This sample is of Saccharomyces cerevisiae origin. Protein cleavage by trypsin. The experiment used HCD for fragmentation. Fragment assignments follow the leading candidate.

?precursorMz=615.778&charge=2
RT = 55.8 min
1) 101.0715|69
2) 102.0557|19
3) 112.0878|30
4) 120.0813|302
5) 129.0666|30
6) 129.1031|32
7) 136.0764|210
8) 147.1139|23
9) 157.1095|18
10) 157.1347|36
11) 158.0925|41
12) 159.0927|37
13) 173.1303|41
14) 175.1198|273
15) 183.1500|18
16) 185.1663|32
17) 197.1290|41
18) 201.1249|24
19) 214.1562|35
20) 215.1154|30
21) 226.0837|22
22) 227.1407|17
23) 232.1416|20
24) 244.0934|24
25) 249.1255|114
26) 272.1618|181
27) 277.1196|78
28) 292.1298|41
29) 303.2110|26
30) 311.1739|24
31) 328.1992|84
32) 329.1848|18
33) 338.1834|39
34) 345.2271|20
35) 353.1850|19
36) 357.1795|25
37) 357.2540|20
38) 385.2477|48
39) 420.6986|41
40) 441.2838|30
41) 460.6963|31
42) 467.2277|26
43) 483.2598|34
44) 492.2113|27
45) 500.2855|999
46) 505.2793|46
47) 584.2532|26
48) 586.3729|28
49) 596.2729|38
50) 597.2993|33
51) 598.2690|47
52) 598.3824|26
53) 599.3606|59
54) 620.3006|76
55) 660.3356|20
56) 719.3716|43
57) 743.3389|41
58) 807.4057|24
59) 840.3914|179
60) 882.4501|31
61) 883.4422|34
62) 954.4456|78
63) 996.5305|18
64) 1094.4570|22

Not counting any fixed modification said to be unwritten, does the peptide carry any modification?
None to report.

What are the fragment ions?
mz,ion
175.1198,y1 +R
338.1834,y2 +Y
467.2277,y3 +E
596.2729,y4 +E
743.3389,y5 +F
840.3914,y6 +P
420.6986,y6++
954.4456,y7 +N
277.1196,b2 +FE
157.1095,y1-H2O
158.0925,y1-NH3
249.1255,a2
102.0557,immonium E
112.0878,immonium R-NH3
120.0813,immonium F
136.0764,immonium Y

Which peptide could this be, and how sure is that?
{"FENPFEEYR": 0.99}

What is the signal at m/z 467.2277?
m/z: 467.2277 | Ion: y3 | Description: the last 3 residues (EYR), charge 1+

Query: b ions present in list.
b2.

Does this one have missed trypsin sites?
No site was missed.

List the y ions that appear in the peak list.
y1, y2, y3, y4, y5, y6 and y7.